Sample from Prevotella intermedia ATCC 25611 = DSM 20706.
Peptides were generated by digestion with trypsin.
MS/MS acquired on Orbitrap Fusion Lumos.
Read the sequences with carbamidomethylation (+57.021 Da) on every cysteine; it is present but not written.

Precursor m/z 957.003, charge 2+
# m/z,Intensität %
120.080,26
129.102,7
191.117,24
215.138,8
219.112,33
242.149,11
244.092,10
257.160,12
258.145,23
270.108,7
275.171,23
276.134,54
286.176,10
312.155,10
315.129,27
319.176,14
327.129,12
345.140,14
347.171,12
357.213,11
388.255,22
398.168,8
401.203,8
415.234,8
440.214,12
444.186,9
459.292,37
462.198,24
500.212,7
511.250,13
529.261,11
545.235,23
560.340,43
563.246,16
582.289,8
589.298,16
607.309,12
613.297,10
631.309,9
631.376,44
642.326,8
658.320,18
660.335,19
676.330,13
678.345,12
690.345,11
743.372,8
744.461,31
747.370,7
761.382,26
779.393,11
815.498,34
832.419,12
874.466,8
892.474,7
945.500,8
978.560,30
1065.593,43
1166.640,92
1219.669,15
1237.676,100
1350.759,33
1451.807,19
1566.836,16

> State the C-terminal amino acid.
Lysine, symbol K.

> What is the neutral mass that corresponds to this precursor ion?
M = (m/z − 1.00728) × 2 = 1911.991 Da.

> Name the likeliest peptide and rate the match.
FAGADTLATSYALATAIQK
Posterior probability: 99%

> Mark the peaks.
275.171 y2, 388.255 y3, 459.292 y4, 560.340 y5, 631.376 y6, 744.461 y7, 815.498 y8, 978.560 y9, 1065.593 y10, 1166.640 y11, 1237.676 y12, 1350.759 y13, 1451.807 y14, 1566.836 y15, 219.112 b2, 276.134 b3, 347.171 b4, 462.198 b5, 563.246 b6, 676.330 b7, 747.370 b8, 129.102 y1-H2O, 257.160 y2-H2O, 258.145 y2-NH3, 1219.669 y12-H2O, 874.466 y18-H2O++, 444.186 b5-H2O, 545.235 b6-H2O, 658.320 b7-H2O, 191.117 a2, 319.176 a4, 215.138 internal-TL, 242.149 internal-IQ, 244.092 internal-GAD, 286.176 internal-TLA, 315.129 internal-AGAD, 345.140 internal-GADT, 357.213 internal-ALAT, 401.203 internal-ADTL, 120.080 imm F

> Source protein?
Protein FixA (CUC04_00650, A0A2G9IE70), residues 94 to 112; it is shared, with other genes numbering 4.

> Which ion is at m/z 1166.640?
The ion y11 gives the peak at m/z 1166.640; it corresponds to the last 11 residues (TSYALATAIQK), charge 1+.

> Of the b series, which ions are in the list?
b2, b3, b4, b5, b6, b7 and b8.

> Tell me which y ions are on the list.
y2, y3, y4, y5, y6, y7, y8, y9, y10, y11, y12, y13, y14 and y15.